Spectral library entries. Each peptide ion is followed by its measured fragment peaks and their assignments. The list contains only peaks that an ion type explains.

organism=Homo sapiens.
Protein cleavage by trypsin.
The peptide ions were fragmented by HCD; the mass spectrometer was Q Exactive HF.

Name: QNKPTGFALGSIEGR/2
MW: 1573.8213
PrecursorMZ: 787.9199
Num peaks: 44
120.081 3 Imm-F
157.134 3 AL-CO internal
158.093 5 y1-NH3+
171.113 12 LG internal
175.119 9 y1+
181.097 3 PT-H2O internal
185.129 6 AL internal
199.108 19 PT internal
215.114 3 a2+
225.098 28 b2-H2O+
226.085 9 b2-NH3+
226.155 3 KP internal
232.140 22 y2+
238.118 2 PTG-H2O internal
240.134 2 LGS-H2O internal
243.109 6 b2+
256.129 3 PTG internal
258.145 2 LGS internal
276.132 2 GFA internal
353.193 16 b3-H2O+
354.174 4 b3-NH3+
361.184 4 y3+
377.180 2 TGFA internal
403.197 4 PTGF internal
451.230 3 b4-NH3+
474.237 3 PTGFA internal
561.298 4 y5+
587.321 3 PTGFAL internal
602.820 3 y12++
618.321 18 y6+
666.867 4 y13++
714.381 2 y7-NH3+
731.406 13 y7+
778.914 7 parent-H2O++
779.411 8 parent-NH3++
802.443 19 y8+
949.511 8 y9+
1006.532 20 y10+
1089.565 3 y11-H2O+
1090.544 4 y11-NH3+
1107.580 16 y11+
1186.624 8 y12-H2O+
1204.633 100 y12+
1332.729 6 y13+
Confidence: 0.99

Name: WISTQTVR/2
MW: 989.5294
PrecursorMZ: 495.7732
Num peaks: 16
158.092 12 y1-NH3+
159.091 48 Imm-W
175.119 45 y1+
257.161 6 y2-NH3+
272.175 58 a2+
274.187 5 y2+
300.171 3 b2+
358.210 6 y3-NH3+
375.237 6 y3+
418.193 5 STQT internal
503.295 7 y4+
604.342 18 y5+
673.362 6 y6-H2O+
691.373 100 y6+
786.443 4 y7-H2O+
804.458 27 y7+
Confidence: 0.99

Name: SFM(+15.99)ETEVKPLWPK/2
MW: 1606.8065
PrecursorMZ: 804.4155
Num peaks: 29
120.081 21 Imm-F
129.103 64 y1-H2O+
130.086 14 y1-NH3+
147.113 30 y1+
159.092 37 Imm-W
207.113 57 a2+
226.155 30 y2-H2O+
235.107 20 b2+
244.166 100 y2+
318.147 11 b3-CH4SO+
364.132 5 b3-H2O+
378.133 6 M(+15.99)ET internal
382.143 12 b3+
397.224 37 PLW internal
412.236 7 y3-H2O+
430.245 19 y3+
447.187 6 b4-CH4SO+
525.320 35 y4-H2O+
540.815 9 y9-NH3++
541.316 12 y9-NH3++ M+1
640.382 44 y5+
677.278 5 b6-CH4SO+
723.268 6 b6-H2O+
768.479 11 y6+
867.541 9 y7+
996.599 8 y8+
1080.619 21 y9-NH3+
1097.638 12 y9+
1226.672 9 y10+
Confidence: 0.99

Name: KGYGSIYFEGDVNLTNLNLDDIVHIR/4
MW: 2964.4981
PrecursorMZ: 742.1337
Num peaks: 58
120.081 100 Imm-F
136.076 60 Imm-Y
169.098 5 b2-NH3+
173.129 4 SI-CO internal
175.119 29 y1+
183.113 10 SI-H2O internal
185.166 6 IV-CO internal
186.124 4 b2+
187.144 4 LT-CO internal
197.129 7 LT-H2O internal
200.140 30 NL-CO internal
201.124 8 SI internal
213.160 5 IV internal
214.119 10 VN internal
215.140 5 LT internal
216.098 21 TN internal
228.135 28 NL internal
240.134 6 GSI-H2O internal
249.124 8 FE-CO internal
251.150 4 HI internal
258.145 5 GSI internal
277.118 14 FE internal
283.145 10 YF-CO internal
284.088 9 EGD-H2O internal
288.203 18 y2+
302.098 7 EGD internal
311.138 6 YF internal
311.172 10 NLT-H2O internal
329.146 4 DVN internal
329.182 12 NLT internal
349.188 6 b3+
408.236 5 y3-NH3+
425.263 39 y3+
449.165 7 FEGD internal
475.231 5 b5-H2O+
493.240 7 b5+
524.333 29 y4+
539.288 5 y9-NH3++
578.331 12 a6+
588.318 10 b6-H2O+
604.349 4 y10++
606.326 29 b6+
637.415 32 y5+
711.890 4 y12++
751.378 7 b7-H2O+
752.448 30 y6+
769.389 42 b7+
867.469 38 y7+
898.445 4 b8-H2O+
916.458 21 b8+
980.556 23 y8+
1045.499 7 b9+
1077.574 8 y9-NH3+
1094.598 37 y9+
1207.683 11 y10+
1217.546 21 b11+
1321.730 12 y11+
1422.777 8 y12+
Confidence: 0.99